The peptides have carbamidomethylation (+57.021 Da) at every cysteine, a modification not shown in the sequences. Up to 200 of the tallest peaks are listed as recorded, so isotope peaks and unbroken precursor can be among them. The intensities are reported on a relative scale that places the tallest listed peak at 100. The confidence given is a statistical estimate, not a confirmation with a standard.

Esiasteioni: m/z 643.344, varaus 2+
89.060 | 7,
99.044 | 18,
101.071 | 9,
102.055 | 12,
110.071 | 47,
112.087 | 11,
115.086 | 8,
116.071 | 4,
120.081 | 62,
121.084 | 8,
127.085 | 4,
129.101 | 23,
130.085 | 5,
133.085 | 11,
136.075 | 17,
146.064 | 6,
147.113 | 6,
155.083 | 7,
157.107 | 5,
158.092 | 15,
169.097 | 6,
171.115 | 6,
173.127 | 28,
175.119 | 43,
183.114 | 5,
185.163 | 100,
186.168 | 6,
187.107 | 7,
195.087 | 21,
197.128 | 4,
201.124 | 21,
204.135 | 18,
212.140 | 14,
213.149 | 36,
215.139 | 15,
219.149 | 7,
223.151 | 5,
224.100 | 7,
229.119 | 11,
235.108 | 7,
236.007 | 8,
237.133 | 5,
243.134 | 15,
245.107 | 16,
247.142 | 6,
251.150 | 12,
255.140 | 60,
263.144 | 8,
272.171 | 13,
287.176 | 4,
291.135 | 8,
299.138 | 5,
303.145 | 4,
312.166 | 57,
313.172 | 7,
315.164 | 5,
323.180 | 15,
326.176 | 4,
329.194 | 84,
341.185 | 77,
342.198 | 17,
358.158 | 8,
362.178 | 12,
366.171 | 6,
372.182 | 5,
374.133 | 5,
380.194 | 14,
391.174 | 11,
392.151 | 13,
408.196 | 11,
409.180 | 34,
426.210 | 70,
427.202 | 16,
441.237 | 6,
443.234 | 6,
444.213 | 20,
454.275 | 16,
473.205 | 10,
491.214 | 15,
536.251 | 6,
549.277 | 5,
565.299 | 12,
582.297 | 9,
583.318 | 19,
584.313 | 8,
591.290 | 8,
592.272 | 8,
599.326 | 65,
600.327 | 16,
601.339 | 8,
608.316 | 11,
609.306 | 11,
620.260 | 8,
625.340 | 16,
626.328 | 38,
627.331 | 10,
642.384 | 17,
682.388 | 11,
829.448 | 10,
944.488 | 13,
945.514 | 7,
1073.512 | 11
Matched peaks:
185.16 a2
120.08 immonium F
110.07 immonium H
129.10 y1-18
583.32 y5
204.14 y2
342.20 b3
454.28 y4
491.21 int EDFV
323.18 y3-18
380.19 int EIH
944.49 y8
565.30 y5-18
102.06 immonium E
1073.51 y9
682.39 y6
829.45 y7
358.16 int LED
121.08 immonium F 13C
187.11 y2-17
186.17 a2 13C
147.11 y1
130.09 y1-17
Candidates, best first:
* VLEDFVEIHGK: 99%
Modifications: none
Formula: C59H92N14O18
Monoisotopic mass: 1284.6714 Da
Matched intensity: 27%
Protein match: Alpha-crystallin A chain (Cryaa, P24622)
Position in protein: 112-122
Order not fixed by the main ion series: V1-L2, I8-H9

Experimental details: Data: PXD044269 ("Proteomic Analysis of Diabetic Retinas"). Sampled organism(s): Mus musculus. Sample details: strain: C57BL/6J; material: retina; extract: global proteome (no glycan enrichment). Enzyme used for proteolysis: trypsin. The mass spectrometer was LTQ Orbitrap Velos.